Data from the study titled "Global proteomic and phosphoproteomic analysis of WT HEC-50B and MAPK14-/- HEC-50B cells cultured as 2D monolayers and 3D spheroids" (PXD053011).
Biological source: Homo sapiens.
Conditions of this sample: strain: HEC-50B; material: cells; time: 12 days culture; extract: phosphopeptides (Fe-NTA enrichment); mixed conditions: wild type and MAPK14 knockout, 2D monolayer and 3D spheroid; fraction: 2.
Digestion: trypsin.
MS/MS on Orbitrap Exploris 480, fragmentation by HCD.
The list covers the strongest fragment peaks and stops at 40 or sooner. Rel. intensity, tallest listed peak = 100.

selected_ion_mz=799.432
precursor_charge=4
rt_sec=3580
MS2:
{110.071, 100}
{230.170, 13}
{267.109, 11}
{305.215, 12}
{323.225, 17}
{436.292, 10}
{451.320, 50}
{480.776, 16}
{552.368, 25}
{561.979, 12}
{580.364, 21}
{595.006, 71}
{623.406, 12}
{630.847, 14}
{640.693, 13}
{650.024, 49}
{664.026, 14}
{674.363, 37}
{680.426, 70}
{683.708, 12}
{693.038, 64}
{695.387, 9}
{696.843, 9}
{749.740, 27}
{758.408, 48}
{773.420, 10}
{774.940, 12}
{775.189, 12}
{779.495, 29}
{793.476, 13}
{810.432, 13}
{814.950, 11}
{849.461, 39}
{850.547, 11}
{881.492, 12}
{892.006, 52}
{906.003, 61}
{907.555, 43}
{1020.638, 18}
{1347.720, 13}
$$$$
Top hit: [TMTpro]-SVRPTDSNVSPAIS[Phospho]IHEIGAVGATK[TMTpro]
Confidence: very strong
Not ruled out: none
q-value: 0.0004; Protein: Phosphorylase b kinase regulatory subunit alpha, skeletal muscle isoform (PHKA1, P46020); Residues: 972-996; Order taken from the database: S1-D6, S7-V9, P11-A12, S14-E17, G19-A20
Assignments: 110.071 [imm H], 680.426 [y4], 906.003 [b15-H3PO4^2], 451.320 [y1], 758.408 [b12^2], 907.555 [y7], 849.461 [b14-H3PO4^2], 674.363 [b10^2], 779.495 [y5], 552.368 [y2], 1020.638 [y8], 480.776 [b6^2], 630.847 [b9^2], 1347.720 [b10], 305.215 [intact tag], 623.406 [y3], 774.940 [prec-H3PO4^4], 775.189 [prec-H3PO4^4 iso1], 814.950 [b13^2], 267.109 [int. HE]